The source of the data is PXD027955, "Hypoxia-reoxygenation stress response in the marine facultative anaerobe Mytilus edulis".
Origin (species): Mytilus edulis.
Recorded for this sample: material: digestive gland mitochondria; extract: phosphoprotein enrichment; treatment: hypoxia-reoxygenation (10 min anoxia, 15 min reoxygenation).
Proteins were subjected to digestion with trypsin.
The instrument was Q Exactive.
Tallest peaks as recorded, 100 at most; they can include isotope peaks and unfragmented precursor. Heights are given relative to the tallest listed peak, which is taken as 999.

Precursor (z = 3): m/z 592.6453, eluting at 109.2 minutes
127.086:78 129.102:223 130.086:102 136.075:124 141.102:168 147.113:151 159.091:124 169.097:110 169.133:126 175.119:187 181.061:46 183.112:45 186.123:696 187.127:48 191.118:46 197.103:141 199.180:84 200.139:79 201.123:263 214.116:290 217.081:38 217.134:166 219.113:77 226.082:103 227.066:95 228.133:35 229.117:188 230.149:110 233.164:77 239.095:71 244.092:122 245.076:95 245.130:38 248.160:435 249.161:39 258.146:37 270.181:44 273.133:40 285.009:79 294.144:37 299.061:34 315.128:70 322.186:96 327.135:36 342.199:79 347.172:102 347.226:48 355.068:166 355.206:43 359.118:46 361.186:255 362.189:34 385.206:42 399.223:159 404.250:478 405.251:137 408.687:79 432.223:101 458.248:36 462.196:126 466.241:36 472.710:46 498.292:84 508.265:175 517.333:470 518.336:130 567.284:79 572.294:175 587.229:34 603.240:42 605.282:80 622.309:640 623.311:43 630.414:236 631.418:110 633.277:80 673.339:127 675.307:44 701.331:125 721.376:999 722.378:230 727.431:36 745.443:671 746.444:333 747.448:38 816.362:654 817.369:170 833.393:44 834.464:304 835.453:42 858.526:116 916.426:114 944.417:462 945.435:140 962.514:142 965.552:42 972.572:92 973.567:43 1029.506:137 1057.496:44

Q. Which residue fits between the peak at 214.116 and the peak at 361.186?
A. A residue mass of 147.068, that of phenylalanine (F), matches the observed gap of 147.070.

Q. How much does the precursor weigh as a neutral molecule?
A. The expression (m/z − 1.00728) × 3 evaluates to 1774.914 Da.

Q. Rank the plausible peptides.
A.
* NVFAQDENIDIIGVTK, 0.99

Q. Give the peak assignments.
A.
mz,ion
129.102,y1-H2O
130.086,y1-NH3
147.113,y1
186.123,a2
187.127,a2 isotope
214.116,b2
230.149,y2-H2O
248.160,y2
249.161,y2 isotope
258.146,int. GVT
270.181,int. IGV
315.128,int. AQD
342.199,int. IDI
347.172,int. FAQ
347.226,y3
359.118,int. DEN
361.186,b3
362.189,b3 isotope
399.223,int. DIIG
404.250,y4
405.251,y4 isotope
432.223,b4
462.196,int. FAQD
517.333,y5
518.336,y5 isotope
630.414,y6
631.418,y6 isotope
675.307,b6
727.431,y7-H2O
745.443,y7
746.444,y7 isotope
747.448,y7 2nd isotope
858.526,y8
972.572,y9
973.567,y9 isotope

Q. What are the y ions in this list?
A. y1, y2, y3, y4, y5, y6, y7, y8 and y9.

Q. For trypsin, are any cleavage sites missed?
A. None present.

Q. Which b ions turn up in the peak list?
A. b2, b3, b4 and b6.

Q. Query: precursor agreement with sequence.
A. Expected m/z 592.6440; deviation +2.2 ppm.